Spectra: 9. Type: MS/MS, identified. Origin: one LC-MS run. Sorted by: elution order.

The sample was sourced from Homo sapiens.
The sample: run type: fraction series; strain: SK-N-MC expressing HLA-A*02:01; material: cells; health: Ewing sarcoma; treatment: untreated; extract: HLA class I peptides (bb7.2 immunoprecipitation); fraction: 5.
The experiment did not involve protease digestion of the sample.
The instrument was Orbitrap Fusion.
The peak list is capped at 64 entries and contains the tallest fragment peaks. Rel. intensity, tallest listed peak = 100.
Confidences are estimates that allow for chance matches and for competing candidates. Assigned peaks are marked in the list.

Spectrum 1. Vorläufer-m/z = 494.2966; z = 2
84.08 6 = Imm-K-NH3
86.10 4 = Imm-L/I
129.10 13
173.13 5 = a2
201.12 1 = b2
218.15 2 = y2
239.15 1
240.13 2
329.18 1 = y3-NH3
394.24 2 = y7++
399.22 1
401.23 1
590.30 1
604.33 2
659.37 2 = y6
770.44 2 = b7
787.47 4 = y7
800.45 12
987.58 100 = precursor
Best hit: SLKEALQKA (confidence 0.85) / another sequence or form (confidence 0.15)
Calculated monoisotopic mass: 986.5760 Da

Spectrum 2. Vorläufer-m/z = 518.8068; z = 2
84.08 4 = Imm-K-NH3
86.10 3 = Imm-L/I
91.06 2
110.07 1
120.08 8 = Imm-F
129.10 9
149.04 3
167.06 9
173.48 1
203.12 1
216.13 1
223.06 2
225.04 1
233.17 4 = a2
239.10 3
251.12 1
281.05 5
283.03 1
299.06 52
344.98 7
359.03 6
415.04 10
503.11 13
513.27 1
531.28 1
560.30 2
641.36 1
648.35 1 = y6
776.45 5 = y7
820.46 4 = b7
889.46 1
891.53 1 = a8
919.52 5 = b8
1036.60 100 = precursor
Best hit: FLKESSKVV (confidence 0.90)
Calculated monoisotopic mass: 1035.5964 Da

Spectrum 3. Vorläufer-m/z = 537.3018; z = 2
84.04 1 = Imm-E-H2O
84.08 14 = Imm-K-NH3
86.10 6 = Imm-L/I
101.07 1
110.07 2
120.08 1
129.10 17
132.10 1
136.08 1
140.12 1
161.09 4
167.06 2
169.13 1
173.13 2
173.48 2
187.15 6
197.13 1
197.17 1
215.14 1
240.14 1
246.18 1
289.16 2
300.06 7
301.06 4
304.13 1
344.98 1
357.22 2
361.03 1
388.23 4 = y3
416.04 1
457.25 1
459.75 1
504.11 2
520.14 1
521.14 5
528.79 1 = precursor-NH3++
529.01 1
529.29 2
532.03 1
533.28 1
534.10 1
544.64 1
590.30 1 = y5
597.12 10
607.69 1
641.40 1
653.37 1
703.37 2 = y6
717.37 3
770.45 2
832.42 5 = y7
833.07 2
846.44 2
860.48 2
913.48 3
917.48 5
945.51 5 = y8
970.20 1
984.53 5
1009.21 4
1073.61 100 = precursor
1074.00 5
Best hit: KLELSDNRV (confidence 0.90)
Calculated monoisotopic mass: 1072.5877 Da

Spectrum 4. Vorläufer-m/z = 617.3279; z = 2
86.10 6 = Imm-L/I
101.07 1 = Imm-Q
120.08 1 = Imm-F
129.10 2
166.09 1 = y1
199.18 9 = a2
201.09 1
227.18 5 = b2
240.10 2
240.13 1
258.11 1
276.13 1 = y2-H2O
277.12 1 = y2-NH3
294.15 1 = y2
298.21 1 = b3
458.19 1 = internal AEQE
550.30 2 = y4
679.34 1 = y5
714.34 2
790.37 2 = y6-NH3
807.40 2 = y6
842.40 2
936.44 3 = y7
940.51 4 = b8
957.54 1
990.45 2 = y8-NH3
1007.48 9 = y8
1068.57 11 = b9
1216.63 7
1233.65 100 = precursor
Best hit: LLAEQEKQQF (confidence 0.99)
Calculated monoisotopic mass: 1232.6401 Da

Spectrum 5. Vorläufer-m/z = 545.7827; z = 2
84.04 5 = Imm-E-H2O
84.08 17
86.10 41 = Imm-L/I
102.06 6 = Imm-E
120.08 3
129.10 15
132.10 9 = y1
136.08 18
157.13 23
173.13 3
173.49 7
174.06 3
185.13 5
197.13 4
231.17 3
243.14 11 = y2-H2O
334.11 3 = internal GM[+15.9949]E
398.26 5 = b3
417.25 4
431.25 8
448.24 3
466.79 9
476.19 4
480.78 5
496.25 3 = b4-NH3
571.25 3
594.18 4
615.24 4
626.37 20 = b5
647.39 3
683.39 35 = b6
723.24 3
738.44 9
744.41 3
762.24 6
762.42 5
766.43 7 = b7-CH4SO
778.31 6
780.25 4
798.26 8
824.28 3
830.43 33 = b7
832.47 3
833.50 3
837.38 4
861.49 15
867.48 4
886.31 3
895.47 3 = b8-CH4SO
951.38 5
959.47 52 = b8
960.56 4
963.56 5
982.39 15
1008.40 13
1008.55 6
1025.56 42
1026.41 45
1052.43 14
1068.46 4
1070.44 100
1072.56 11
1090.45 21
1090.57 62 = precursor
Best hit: RLQDLGM[+15.9949]EL (confidence 0.99)
Calculated monoisotopic mass: 1089.5488 Da

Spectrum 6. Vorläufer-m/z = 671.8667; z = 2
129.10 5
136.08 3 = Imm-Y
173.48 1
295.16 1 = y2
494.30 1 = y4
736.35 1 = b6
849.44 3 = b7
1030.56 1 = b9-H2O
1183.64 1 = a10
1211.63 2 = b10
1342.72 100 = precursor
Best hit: KLDDTYIKAYL (confidence 0.90)
Calculated monoisotopic mass: 1341.7180 Da

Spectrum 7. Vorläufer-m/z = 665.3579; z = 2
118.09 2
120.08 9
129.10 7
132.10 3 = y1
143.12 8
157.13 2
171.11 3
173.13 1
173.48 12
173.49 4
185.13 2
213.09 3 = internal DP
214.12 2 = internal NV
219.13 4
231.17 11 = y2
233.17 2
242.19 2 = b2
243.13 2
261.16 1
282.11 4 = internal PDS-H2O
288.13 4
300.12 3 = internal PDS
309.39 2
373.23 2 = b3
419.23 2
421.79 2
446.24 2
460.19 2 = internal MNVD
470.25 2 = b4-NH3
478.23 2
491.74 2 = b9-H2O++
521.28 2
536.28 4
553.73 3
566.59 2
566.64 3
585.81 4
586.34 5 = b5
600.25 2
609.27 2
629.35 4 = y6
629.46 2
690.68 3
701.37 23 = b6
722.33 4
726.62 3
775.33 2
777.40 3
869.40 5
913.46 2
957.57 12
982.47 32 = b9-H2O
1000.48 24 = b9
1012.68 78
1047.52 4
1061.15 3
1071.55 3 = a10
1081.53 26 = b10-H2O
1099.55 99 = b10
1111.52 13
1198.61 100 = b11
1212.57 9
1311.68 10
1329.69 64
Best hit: KLMNVDPDSVVL (confidence 0.99)
Calculated monoisotopic mass: 1328.7010 Da

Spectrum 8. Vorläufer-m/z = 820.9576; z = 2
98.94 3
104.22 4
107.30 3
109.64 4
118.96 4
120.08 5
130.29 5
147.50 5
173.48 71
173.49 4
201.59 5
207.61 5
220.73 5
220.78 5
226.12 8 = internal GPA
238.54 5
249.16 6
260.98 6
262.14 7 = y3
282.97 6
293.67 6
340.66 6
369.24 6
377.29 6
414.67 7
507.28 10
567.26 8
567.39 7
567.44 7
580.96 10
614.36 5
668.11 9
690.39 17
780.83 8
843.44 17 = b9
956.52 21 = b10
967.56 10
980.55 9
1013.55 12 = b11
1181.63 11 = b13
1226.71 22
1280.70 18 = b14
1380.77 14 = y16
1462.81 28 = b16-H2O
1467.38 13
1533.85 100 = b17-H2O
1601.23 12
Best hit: M[+15.9949]LVGQGAGLLGPAVVTAA (confidence 0.90)
Calculated monoisotopic mass: 1639.8967 Da

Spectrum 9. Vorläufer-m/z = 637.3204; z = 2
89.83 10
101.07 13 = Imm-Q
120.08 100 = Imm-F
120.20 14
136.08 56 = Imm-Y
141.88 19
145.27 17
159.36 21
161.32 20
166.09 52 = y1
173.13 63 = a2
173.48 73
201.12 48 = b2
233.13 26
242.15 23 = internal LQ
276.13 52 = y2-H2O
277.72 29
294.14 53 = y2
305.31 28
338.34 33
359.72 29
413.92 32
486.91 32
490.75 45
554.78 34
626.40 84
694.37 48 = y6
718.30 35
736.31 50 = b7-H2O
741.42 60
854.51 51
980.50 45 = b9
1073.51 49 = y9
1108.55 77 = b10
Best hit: SLYDTSSLLQF (confidence 0.90)
Calculated monoisotopic mass: 1272.6238 Da